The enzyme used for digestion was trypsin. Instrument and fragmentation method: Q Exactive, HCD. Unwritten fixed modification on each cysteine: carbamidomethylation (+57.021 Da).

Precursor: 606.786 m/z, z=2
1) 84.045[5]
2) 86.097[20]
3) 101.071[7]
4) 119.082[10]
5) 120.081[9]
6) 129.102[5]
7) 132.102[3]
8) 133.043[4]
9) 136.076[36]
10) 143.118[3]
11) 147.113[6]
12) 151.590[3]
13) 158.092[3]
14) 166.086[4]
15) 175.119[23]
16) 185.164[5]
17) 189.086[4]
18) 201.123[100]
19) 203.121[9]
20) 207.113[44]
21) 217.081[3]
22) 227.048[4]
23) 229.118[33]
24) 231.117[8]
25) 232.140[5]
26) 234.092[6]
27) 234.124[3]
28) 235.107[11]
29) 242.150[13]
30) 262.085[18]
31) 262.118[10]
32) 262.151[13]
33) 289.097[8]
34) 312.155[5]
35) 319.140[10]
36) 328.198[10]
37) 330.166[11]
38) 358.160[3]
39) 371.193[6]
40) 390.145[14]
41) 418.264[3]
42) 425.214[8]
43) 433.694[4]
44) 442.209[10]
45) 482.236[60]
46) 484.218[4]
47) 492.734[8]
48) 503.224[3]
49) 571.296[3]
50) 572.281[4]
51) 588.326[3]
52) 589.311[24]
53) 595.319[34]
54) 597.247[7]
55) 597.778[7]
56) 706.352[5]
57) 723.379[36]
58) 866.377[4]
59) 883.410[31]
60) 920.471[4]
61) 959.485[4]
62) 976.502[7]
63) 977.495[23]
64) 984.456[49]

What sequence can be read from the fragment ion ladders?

In neutral form, the 2+ precursor at m/z 606.786 has a mass of 1211.557 Da.

Series: y; read from: C-terminus; start: water plus a proton (19.018):
y1 175.119: +156.101 = R
y2 262.151: +87.032 = S
y3 425.214: +163.063 = Y
y4 482.236: +57.022 = G
y5 595.319: +113.083 = L/I
y6 723.379: +128.060 = Q
y7 883.410: +160.031 = C(+57.02)
y8 984.456: +101.046 = T
Gap between the last y ion and the whole peptide (MH+): 228.11 = a gap, perhaps D + L/I, or E + V, or M + P

The b-ion series, read from the N-terminus, with a start of 1.007 (one proton):
b2 229.118: +228.111 = a gap, perhaps D + L/I, or E + V, or M + P
b3 330.166: +101.048 = T

Reading, N- to C-terminus: {228.111}TCQLGYSR (unresolved stretches are given as masses). I and L are not distinguished.

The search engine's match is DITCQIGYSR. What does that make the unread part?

228.111 Da is DI, whose residues add up to 228.111.
Calculated mass 1211.560 Da; observed 1211.557 Da.

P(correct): 0.99
Annotated peaks:
201.123	a2
482.236	y4
984.456	y8
723.379	y6
136.076	imm. Y
595.319	y5
229.118	b2
883.410	y7
175.119	y1
86.097	imm. L/I
262.085	int TC
390.145	int TCQ
242.150	int QI
262.151	y2
330.166	b3
442.209	y7^2
289.097	int CQ
492.734	y8^2
425.214	y3
101.071	imm. Q
597.778	parent-H2O^2
234.092	int TC-CO
706.352	y6-NH3
312.155	b3-H2O
84.045	imm. Q-NH3
133.043	imm. C(cam)
433.694	y7-NH3^2
866.377	y7-NH3
484.218	y8-NH3^2
158.092	y1-NH3